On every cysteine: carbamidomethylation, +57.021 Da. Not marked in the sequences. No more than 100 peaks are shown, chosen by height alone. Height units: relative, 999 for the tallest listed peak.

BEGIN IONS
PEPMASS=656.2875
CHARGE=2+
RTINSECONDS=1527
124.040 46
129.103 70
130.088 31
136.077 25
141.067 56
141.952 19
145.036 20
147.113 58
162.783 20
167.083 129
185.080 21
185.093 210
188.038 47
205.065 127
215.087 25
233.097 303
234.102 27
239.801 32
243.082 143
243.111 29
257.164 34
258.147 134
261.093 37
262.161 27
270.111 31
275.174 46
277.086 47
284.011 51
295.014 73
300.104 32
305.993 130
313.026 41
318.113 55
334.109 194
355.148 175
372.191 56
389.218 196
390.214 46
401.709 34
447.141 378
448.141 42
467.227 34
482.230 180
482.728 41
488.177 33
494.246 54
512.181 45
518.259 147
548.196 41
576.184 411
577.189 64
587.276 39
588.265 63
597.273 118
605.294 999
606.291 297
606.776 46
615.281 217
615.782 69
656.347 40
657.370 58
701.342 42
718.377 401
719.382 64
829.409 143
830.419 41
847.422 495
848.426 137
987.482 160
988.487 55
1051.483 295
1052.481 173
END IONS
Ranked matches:
#1 EMGM(+15.99)EISENQK, high, 99%
Theoretical neutral mass: 1310.5483 Da; Matched intensity: 69%; Backbone bonds with an ion: 9 of 10; Source protein: Spermatogenesis-associated protein 13 (SPATA13, Q96N96); Residues: 568-578; Species: Homo sapiens; Precursor neutral mass: 1310.560 Da; Order not shown by the fragments: E1-M2
Fragment annotation: 129.103 y1-H2O, 130.088 y1-NH3, 147.113 y1, 205.065 GM(+15.99) internal, 233.097 a2, 234.102 a2+i, 243.082 b2-H2O, 243.111 NQ internal, 257.164 y2-H2O, 258.147 y2-NH3, 261.093 b2, 275.174 y2, 277.086 M(+15.99)E internal, 300.104 b3-H2O, 318.113 b3, 334.109 GM(+15.99)E internal, 372.191 y3-NH3, 389.218 y3, 447.141 b4-H2O, 448.141 b4-H2O+i, 518.259 y4, 576.184 b5-H2O, 577.189 b5-H2O+i, 587.276 y5-H2O, 588.265 y5-NH3, 605.294 y5, 718.377 y6, 719.382 y6+i, 829.409 y7-H2O, 830.419 y7-H2O+i, 847.422 y7, 848.426 y7+i, 987.482 y9-CH4SO, 988.487 y9-CH4SO+i, 1051.483 y9, 1052.481 y9+i

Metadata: The sample derives from Homo sapiens. Proteins were digested with trypsin. Frag. method: HCD.